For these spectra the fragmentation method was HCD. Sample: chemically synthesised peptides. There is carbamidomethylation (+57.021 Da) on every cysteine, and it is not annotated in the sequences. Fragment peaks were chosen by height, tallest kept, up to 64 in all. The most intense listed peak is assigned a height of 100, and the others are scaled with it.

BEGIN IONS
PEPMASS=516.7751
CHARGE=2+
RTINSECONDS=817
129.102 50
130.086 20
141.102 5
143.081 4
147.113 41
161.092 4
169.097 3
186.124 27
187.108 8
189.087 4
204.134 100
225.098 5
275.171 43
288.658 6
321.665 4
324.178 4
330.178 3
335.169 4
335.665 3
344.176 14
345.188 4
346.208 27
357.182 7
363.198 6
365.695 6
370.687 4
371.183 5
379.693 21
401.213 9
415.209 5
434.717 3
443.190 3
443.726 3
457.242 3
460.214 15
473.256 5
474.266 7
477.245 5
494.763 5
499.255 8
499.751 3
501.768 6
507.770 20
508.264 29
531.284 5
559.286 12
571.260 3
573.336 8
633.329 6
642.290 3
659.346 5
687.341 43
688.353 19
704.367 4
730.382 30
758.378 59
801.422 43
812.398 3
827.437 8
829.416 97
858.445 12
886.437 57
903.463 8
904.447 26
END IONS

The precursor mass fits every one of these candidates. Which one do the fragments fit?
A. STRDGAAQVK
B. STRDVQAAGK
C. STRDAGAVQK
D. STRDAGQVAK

Best fit: B

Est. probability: 99%
Labelled peaks:
y1 +K: 147.113
y2 +G: 204.134
y3 +A: 275.171
y4 +A: 346.208
y5 +Q: 474.266
y6 +V: 573.336
y9++ +TRD: 473.256
b2 +ST: 189.087
b3 +R: 345.188
b4 +D: 460.214
b5 +V: 559.286
b6 +Q: 687.341
b6++: 344.176
b7 +A: 758.378
b7++: 379.693
b8 +A: 829.416
b8++: 415.209
b9 +G: 886.437
b9++: 443.726
y1-H2O: 129.102
y1-NH3: 130.086
y2-H2O: 186.124
y2-NH3: 187.108
y5-NH3: 457.242
y8-NH3: 827.437
b4-NH3: 443.190
b6-H2O++: 335.169
b7-H2O++: 370.687
b7-NH3++: 371.183
b9-H2O++: 434.717
a2: 161.092
a5: 531.284
a6: 659.346
a7: 730.382
a8: 801.422
a9: 858.445
parent-H2O++: 507.770
parent-NH3++: 508.264
int AA: 143.081